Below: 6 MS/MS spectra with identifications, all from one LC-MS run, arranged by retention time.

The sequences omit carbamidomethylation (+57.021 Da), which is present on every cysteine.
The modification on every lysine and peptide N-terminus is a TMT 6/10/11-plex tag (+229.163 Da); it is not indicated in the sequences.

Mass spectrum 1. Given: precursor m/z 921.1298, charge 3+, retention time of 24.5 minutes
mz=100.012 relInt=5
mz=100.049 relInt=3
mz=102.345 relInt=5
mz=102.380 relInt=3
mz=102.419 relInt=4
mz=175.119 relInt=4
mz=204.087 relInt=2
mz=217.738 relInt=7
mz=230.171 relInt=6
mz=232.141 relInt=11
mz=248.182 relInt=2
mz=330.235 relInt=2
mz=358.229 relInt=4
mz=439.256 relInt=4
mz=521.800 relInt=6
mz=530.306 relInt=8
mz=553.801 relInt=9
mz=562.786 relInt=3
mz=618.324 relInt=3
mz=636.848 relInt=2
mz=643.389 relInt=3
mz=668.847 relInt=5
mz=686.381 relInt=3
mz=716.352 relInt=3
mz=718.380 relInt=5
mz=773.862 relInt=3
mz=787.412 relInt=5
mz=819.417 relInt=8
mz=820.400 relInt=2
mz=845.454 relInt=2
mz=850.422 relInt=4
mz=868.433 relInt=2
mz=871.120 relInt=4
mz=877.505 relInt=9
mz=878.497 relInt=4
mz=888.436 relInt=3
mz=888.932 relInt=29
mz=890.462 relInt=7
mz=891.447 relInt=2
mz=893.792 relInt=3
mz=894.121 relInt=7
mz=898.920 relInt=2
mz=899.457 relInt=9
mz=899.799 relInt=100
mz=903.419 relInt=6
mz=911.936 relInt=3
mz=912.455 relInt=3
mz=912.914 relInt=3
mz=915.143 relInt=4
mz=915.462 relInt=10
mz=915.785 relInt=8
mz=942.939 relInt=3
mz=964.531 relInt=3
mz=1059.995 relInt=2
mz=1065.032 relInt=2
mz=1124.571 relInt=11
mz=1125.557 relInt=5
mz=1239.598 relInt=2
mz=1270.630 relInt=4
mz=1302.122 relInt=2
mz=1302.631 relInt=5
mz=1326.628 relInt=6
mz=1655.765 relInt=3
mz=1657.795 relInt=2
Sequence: QM(+15.99)EKDETVSDCSPHIANIGR (confidence 99%)
Theoretical neutral mass: 2760.3577 Da
Share of listed intensity explained: 56%
Protein's organism: Rattus norvegicus
What each peak is:
| m/z | ion |
|---|---|
| 175.119 | y1 |
| 232.141 | y2 |
| 530.306 | y5 |
| 643.389 | y6 |
| 877.505 | y8 |
| 439.256 | y8++ |
| 964.531 | y9 |
| 1124.571 | y10 |
| 562.786 | y10++ |
| 1239.598 | y11 |
| 1326.628 | y12 |
| 1655.765 | y15 |
| 358.229 | b1 |
| 553.801 | b5++ |
| 618.324 | b6++ |
| 668.847 | b7++ |
| 718.380 | b8++ |
| 819.417 | b10++ |
| 942.939 | b12++ |
| 1059.995 | b14++ |
| 330.235 | a1 |
| 899.799 | parent-CH4SO+++ |
| 915.462 | parent-NH3+++ |
| 230.171 | cleaved tag |

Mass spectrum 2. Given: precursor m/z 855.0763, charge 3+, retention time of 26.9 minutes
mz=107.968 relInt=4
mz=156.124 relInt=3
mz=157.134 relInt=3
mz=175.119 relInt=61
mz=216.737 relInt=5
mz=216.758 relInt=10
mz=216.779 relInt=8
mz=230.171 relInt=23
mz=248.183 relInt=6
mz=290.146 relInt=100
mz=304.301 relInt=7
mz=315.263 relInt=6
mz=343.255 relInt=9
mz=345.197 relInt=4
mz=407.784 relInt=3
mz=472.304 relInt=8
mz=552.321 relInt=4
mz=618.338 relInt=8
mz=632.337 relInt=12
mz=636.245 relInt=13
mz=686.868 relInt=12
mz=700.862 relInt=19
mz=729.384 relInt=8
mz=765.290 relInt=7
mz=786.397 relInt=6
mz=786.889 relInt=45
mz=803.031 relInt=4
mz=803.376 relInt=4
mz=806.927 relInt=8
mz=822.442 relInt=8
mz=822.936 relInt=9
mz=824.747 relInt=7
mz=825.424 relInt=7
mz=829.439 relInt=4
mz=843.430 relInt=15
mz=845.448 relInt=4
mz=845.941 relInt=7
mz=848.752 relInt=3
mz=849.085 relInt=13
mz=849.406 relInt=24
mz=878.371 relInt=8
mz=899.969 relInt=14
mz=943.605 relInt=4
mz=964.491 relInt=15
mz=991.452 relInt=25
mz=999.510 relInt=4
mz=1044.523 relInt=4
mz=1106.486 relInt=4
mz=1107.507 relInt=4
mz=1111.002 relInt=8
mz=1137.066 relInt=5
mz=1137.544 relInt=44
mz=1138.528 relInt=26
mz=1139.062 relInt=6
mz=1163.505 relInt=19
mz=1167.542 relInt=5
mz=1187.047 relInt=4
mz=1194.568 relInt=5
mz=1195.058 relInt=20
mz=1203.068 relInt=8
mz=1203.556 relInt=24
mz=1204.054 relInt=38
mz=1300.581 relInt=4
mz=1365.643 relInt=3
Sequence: INKECCHGDLLECADDR (confidence 99%)
Theoretical neutral mass: 2562.2031 Da
Share of listed intensity explained: 66%
Protein's organism: Rattus norvegicus
What each peak is:
| m/z | ion |
|---|---|
| 175.119 | y1 |
| 290.146 | y2 |
| 636.245 | y5 |
| 765.290 | y6 |
| 878.371 | y7 |
| 991.452 | y8 |
| 1106.486 | y9 |
| 1163.505 | y10 |
| 1300.581 | y11 |
| 1111.002 | y16++ |
| 343.255 | b1 |
| 407.784 | b3++ |
| 943.605 | b4 |
| 472.304 | b4++ |
| 552.321 | b5++ |
| 632.337 | b6++ |
| 700.862 | b7++ |
| 729.384 | b8++ |
| 786.889 | b9++ |
| 843.430 | b10++ |
| 899.969 | b11++ |
| 964.491 | b12++ |
| 1044.523 | b13++ |
| 1137.544 | b15++ |
| 1195.058 | b16++ |
| 315.263 | a1 |
| 849.085 | parent-H2O+++ |
| 849.406 | parent-NH3+++ |
| 230.171 | cleaved tag |

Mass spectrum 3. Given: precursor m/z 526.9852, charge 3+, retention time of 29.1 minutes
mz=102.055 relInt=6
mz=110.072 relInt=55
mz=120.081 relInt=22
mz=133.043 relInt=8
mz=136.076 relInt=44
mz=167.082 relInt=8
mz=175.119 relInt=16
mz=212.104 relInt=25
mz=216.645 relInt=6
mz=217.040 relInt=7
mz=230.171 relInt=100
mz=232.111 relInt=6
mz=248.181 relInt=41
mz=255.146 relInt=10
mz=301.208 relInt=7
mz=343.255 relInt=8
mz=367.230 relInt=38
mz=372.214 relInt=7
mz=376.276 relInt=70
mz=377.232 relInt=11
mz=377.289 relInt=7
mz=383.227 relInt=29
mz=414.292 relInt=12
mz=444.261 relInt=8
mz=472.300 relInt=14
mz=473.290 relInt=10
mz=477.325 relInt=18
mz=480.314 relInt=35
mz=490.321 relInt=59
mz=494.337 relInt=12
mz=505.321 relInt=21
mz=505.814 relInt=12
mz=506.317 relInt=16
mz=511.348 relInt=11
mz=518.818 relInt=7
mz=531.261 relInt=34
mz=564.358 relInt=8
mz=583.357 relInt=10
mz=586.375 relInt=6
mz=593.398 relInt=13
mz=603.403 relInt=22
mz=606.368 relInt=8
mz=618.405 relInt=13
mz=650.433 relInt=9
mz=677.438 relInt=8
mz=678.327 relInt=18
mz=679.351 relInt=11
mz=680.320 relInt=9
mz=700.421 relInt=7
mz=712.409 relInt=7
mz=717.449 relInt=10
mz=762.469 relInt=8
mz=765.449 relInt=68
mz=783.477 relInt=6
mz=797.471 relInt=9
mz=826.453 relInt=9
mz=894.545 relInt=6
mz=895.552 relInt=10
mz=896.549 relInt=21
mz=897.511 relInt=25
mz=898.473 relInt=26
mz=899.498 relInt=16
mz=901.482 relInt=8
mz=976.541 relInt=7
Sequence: HILGDPNLNK (confidence 99%)
Theoretical neutral mass: 1577.9295 Da
Share of listed intensity explained: 46%
Protein's organism: Rattus norvegicus
What each peak is:
| m/z | ion |
|---|---|
| 376.276 | y1 |
| 490.321 | y2 |
| 603.403 | y3 |
| 717.449 | y4 |
| 367.230 | b1 |
| 480.314 | b2 |
| 593.398 | b3 |
| 765.449 | b5 |
| 383.227 | b5++ |
| 976.541 | b7 |
| 473.290 | y2-NH3 |
| 586.375 | y3-NH3 |
| 700.421 | y4-NH3 |
| 797.471 | y5-NH3 |
| 110.072 | imm. H |
| 230.171 | cleaved tag |

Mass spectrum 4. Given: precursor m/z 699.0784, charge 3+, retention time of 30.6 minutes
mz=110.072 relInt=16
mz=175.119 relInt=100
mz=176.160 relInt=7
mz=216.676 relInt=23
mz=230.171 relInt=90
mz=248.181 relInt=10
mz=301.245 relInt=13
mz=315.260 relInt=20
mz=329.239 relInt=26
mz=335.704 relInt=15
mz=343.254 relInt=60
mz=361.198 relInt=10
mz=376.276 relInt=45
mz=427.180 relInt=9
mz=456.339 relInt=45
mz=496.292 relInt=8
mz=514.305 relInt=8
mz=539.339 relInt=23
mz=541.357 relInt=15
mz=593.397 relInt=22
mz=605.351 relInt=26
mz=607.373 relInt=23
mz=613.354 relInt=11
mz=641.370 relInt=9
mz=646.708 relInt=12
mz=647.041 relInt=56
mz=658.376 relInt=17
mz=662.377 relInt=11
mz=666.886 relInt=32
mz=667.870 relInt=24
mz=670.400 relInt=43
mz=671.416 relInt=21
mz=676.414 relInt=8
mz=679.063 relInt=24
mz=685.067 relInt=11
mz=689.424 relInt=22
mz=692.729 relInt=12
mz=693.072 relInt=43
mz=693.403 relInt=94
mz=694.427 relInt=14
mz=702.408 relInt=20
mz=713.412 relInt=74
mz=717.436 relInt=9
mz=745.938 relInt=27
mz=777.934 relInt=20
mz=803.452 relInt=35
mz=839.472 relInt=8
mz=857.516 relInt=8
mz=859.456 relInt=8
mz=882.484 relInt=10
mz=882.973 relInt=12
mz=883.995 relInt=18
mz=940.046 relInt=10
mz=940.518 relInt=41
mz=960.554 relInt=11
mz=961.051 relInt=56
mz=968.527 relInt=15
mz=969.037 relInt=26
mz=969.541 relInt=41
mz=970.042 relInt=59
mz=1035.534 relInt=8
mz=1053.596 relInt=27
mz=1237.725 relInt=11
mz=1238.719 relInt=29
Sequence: VFEGPPKPDEPLRR (confidence 99%)
Theoretical neutral mass: 2094.1992 Da
Share of listed intensity explained: 43%
What each peak is:
| m/z | ion |
|---|---|
| 175.119 | y1 |
| 541.357 | y4 |
| 670.400 | y5 |
| 335.704 | y5++ |
| 882.484 | y7 |
| 745.938 | y11++ |
| 883.995 | y13++ |
| 329.239 | b1 |
| 605.351 | b3 |
| 662.377 | b4 |
| 607.373 | b7++ |
| 713.412 | b9++ |
| 777.934 | b10++ |
| 961.051 | b13++ |
| 301.245 | a1 |
| 693.072 | parent-H2O+++ |
| 693.403 | parent-NH3+++ |
| 496.292 | internal-EPLR |
| 230.171 | cleaved tag |

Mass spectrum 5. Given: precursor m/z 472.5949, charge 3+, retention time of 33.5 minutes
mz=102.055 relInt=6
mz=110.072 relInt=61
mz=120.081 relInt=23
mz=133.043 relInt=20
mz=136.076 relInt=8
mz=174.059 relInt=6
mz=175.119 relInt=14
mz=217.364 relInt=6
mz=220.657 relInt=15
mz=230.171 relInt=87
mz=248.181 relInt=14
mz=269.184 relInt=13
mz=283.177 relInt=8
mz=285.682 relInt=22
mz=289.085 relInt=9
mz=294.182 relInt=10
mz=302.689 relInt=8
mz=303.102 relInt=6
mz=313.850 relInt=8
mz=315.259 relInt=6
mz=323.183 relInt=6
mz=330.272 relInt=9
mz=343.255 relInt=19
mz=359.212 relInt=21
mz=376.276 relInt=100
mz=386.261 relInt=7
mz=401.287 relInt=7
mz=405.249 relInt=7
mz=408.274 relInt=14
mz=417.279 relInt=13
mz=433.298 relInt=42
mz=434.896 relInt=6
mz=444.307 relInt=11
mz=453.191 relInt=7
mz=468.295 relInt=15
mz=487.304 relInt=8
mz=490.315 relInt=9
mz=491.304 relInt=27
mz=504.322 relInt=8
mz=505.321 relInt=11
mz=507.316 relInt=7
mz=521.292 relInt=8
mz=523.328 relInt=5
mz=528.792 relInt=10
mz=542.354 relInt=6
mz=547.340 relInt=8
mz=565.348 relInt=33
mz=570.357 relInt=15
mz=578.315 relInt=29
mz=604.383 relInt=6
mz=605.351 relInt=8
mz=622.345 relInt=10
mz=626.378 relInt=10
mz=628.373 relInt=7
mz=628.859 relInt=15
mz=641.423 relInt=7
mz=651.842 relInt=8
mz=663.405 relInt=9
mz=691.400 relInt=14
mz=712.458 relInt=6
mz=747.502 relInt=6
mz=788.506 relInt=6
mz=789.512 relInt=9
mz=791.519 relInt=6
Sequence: YQGLCPPVPR (confidence 90%)
Theoretical neutral mass: 1414.7594 Da
Share of listed intensity explained: 26%
What each peak is:
| m/z | ion |
|---|---|
| 175.119 | y1 |
| 468.295 | y4 |
| 565.348 | y5 |
| 283.177 | y5++ |
| 521.292 | b2 |
| 578.315 | b3 |
| 691.400 | b4 |
| 663.405 | a4 |
| 133.043 | imm. C(cam) |
| 136.076 | imm. Y |
| 230.171 | cleaved tag |

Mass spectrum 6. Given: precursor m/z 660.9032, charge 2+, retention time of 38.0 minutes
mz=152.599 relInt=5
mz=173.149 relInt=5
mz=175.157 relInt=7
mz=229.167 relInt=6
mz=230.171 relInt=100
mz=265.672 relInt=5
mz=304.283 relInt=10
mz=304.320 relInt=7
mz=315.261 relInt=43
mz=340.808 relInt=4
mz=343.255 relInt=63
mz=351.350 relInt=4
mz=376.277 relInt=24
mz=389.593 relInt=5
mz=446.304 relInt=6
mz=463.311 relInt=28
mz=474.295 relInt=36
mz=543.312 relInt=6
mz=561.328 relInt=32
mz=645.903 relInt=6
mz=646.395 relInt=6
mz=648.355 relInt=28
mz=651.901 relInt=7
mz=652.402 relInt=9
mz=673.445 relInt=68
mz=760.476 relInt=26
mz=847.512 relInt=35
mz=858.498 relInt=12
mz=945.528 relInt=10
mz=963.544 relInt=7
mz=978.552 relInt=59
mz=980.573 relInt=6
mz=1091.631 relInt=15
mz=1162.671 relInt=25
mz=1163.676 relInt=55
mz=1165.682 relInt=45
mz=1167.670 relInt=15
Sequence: IMSSPLSK (confidence 99%)
Theoretical neutral mass: 1319.7889 Da
Share of listed intensity explained: 71%
What each peak is:
| m/z | ion |
|---|---|
| 376.277 | y1 |
| 463.311 | y2 |
| 673.445 | y4 |
| 760.476 | y5 |
| 847.512 | y6 |
| 978.552 | y7 |
| 343.255 | b1 |
| 474.295 | b2 |
| 561.328 | b3 |
| 648.355 | b4 |
| 858.498 | b6 |
| 945.528 | b7 |
| 543.312 | b3-H2O |
| 315.261 | a1 |
| 446.304 | a2 |
| 651.901 | parent-H2O++ |
| 230.171 | cleaved tag |
| 652.402 | parent-H2O++ 13C |

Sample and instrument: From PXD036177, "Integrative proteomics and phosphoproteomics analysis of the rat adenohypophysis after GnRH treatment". The sample derives from Rattus norvegicus. Conditions of this sample: material: adenohypophysis; multiplexed conditions: negative control and GnRH (gonadorelin) treated. enzyme=trypsin. Fragmentation: HCD; instrument: Q Exactive HF.